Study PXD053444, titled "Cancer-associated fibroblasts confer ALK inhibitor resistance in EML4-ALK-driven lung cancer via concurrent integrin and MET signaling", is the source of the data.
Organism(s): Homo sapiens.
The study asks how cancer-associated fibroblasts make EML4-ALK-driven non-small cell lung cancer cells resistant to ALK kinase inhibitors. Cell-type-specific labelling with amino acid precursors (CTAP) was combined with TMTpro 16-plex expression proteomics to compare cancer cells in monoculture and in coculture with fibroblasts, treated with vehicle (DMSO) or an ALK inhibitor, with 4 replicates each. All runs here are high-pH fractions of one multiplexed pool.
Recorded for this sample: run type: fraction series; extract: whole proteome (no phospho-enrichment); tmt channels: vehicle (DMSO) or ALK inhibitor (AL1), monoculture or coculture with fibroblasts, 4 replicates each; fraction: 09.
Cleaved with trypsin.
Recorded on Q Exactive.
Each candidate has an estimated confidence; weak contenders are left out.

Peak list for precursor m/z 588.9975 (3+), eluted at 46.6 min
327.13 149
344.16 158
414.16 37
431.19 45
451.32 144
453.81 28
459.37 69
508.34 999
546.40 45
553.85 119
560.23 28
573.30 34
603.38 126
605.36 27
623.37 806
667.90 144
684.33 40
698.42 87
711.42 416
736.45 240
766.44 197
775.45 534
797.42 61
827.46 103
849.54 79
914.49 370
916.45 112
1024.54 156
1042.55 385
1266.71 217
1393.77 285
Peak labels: y1 +K[+304.2071] (451.32), y2 +G (508.34), y3 +D (623.37), y4 +L (736.45), y5 +I (849.54), y7^2 +TR (553.85), y8^2 +V (603.38), y9^2 +E (667.90), y10^2 +S (711.42), y11^2 +Q (775.45), b3 +SQQ (344.16), b4 +S (431.19), b5 +E (560.23), b8 +VTR (916.45), y3-H2O (605.36), y11-H2O^2 (766.44), b4-NH3 (414.16)
What it could be:
- SQQSEVTRILDGK[+304.2071], high, 99%
Modifications: a TMTpro tag on K13
Precursor mass error: +0.3 ppm
Explained intensity: 67%
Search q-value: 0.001
Protein match: SH3 domain-binding glutamic acid-rich-like protein 3 (SH3BGRL3, Q9H299)
Organism: Homo sapiens
Neutral mass: 1763.971 Da
Order taken from the database: S1-Q2, T7-R8